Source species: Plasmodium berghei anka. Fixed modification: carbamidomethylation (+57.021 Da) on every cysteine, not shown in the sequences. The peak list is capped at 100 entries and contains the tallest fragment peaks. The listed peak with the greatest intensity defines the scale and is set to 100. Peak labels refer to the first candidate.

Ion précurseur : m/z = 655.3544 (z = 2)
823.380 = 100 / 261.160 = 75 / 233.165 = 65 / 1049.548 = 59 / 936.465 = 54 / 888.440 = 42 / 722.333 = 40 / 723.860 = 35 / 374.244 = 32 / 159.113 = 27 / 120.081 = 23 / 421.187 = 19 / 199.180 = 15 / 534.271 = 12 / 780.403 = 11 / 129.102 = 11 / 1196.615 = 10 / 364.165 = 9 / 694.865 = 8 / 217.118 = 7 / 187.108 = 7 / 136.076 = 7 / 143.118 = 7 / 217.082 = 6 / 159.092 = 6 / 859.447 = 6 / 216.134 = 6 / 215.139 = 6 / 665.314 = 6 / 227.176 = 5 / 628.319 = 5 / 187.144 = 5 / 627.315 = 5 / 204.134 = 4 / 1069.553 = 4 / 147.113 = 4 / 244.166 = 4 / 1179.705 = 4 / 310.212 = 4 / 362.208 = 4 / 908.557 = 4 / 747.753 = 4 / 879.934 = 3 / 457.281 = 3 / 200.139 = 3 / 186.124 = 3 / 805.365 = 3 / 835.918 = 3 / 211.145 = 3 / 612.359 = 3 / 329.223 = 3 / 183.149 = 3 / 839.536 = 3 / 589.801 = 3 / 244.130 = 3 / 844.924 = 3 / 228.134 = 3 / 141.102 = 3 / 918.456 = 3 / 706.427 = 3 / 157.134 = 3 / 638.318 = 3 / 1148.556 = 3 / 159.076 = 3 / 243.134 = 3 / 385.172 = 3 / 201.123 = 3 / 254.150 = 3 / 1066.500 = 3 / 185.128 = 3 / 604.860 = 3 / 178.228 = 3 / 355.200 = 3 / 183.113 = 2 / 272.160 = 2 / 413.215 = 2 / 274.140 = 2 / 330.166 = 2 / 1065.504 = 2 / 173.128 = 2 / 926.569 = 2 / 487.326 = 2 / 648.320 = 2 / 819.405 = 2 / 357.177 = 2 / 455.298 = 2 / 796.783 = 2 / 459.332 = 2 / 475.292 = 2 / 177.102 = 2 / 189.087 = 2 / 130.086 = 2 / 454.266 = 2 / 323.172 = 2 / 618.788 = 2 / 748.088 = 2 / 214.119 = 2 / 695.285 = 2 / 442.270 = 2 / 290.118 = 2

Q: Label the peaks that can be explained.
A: y1+ (147.113); y2+ (204.134); y3+ (364.165); y4+ (421.187); y5+ (534.271); y6+ (665.314); y7+ (722.333); y8+ (823.380); y9+ (936.465); y10+ (1049.548); y11+ (1196.615); b2+ (261.160); b3+ (374.244); b4+ (487.326); y1-H2O+ (129.102); y1-NH3+ (130.086); y2-H2O+ (186.124); y2-NH3+ (187.108); y8-H2O+ (805.365); y9-H2O+ (918.456); a2+ (233.165); a4+ (459.332); internal TG (159.076); internal IT-CO (187.144); internal LI-CO (199.180); internal IT (215.139); internal LI (227.176); internal ITG-H2O (254.150); internal ITG (272.160); internal TGM (290.118); internal FLIT (475.292); F immonium (120.081)

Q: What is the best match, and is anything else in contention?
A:
1. IFLITGMLGCGK: 99%

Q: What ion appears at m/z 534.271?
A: The signal at m/z 534.271 corresponds to y5+, namely the last 5 residues (LGCGK), charge 1+.

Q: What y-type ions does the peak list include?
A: y1, y2, y3, y4, y5, y6, y7, y8, y9, y10 and y11.

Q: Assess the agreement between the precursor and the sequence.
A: Computed m/z 655.3540, giving +0.6 ppm error.

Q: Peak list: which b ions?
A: b2, b3 and b4.